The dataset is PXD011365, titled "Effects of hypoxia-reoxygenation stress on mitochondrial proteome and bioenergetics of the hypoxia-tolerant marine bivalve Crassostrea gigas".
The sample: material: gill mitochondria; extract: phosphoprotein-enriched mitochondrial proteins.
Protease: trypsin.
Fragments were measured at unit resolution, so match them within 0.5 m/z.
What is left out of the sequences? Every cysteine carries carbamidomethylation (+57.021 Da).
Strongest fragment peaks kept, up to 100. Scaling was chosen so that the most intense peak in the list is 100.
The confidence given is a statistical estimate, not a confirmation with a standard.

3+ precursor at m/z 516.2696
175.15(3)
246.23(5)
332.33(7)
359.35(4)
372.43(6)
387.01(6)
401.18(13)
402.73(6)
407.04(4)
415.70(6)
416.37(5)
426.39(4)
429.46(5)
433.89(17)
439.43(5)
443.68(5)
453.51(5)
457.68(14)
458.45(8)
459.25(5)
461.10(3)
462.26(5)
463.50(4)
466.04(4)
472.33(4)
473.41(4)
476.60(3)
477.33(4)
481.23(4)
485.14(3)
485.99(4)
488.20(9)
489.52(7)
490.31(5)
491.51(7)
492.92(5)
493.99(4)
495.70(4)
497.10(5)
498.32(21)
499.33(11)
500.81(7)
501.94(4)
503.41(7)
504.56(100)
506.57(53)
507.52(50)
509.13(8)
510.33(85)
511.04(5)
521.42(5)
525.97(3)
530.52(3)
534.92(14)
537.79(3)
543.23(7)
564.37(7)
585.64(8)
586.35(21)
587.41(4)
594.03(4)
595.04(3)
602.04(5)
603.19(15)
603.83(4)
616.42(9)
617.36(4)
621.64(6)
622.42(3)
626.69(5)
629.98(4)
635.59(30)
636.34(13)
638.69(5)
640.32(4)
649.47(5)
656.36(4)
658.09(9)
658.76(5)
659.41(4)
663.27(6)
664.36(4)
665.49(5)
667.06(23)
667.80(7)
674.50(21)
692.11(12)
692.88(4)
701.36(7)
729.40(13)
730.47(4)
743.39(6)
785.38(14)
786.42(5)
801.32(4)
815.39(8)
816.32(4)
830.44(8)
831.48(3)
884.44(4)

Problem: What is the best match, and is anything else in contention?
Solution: QAAAHSDHLQEVLK, 0.99

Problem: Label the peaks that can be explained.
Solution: 433.89 y7 2+, 457.68 b9-NH3 2+ or b9-H2O 2+, 488.20 y4, 510.33 p-H2O 3+, 534.92 y9 2+, 585.64 b11-H2O 2+, 603.19 y10 2+, 616.42 y5, 617.36 y5 iso1, 635.59 b12-H2O 2+, 674.50 y12 2+, 729.40 y6, 730.47 y6 iso1

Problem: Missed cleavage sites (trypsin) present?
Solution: Zero missed sites.

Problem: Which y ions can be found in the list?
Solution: y4, y5, y6, y7, y9, y10 and y12.

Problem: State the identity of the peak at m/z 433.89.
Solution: The ion y7 2+ accounts for m/z 433.89: the last 7 residues (HLQEVLK), charge 2+.

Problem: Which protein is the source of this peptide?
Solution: MICOS complex subunit MIC60 (A0A8W8IMY3), residues 427 to 440 (other genes whose proteins hold it: 4).